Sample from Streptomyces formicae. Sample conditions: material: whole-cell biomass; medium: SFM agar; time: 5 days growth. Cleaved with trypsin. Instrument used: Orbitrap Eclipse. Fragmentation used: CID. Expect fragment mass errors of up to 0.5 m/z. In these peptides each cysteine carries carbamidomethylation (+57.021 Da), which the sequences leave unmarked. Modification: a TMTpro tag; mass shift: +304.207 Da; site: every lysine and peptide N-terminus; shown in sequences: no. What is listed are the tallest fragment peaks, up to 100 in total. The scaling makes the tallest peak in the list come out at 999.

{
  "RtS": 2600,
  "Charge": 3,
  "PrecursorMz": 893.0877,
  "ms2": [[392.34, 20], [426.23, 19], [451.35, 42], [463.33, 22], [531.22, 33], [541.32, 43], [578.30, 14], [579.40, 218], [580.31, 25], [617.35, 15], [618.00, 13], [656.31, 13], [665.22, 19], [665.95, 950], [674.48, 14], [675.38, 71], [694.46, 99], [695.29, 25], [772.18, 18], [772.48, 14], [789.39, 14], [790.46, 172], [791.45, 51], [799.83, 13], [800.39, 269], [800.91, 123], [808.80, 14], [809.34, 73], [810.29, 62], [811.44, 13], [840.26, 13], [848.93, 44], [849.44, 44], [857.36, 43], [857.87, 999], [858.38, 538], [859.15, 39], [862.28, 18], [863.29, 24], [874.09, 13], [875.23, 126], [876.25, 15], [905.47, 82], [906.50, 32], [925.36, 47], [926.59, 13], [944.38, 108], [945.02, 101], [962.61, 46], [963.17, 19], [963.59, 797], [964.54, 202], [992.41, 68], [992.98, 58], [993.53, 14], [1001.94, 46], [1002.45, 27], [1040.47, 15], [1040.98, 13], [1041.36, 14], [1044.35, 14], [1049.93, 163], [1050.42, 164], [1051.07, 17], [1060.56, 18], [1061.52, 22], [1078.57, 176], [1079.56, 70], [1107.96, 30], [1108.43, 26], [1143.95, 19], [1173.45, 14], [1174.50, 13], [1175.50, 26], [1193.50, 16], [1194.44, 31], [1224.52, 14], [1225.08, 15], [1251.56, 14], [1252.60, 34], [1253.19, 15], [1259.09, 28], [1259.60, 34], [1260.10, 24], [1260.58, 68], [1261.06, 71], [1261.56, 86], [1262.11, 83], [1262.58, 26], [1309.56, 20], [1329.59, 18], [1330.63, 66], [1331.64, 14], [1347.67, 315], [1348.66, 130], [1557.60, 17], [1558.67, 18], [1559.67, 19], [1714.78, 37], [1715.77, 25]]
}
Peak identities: y1 +K (451.35), y3 +GA (579.40), y4 +D (694.46), y7 +GPD (963.59), y8 +N(+0.98) (1078.57), y11 +GPD (1347.67), y16^2 (944.38), y17^2 +D (1001.94), y19^2 +PD (1107.96), b1 +S (392.34), b2 +A (463.33), b4 +PD (675.38), b5 +D (790.46), b6 +D (905.47), b10 (1330.63), b10^2 (665.95), b14 (1714.78), b14^2 (857.87), b17^2 +GPD (992.41), b18^2 +D (1049.93), y9-H2O (1175.50), b14-H2O^2 (848.93), y3 M+1 (580.31), y4 M+1 (695.29), y7 M+1 (964.54), y8 M+1 (1079.56), b10 M+1 (1331.64), y11 M+1 (1348.66), b14 M+1 (1715.77)
First choice: SAPDDDRPGDGPDN(+0.98)GPDDGAK
Certainty: near certain
Theoretical neutral mass: 2676.2396 Da; Precursor mass error: +0.6 ppm; Explained intensity: 62%; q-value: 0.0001; Protein: Zn-dependent protease with chaperone function (KY5_2704, A0A291Q7X8); Organism: Streptomyces formicae; Stretches of unproven order: P3-D4, R7-D10, G11-D13, G15-D17, G19-A20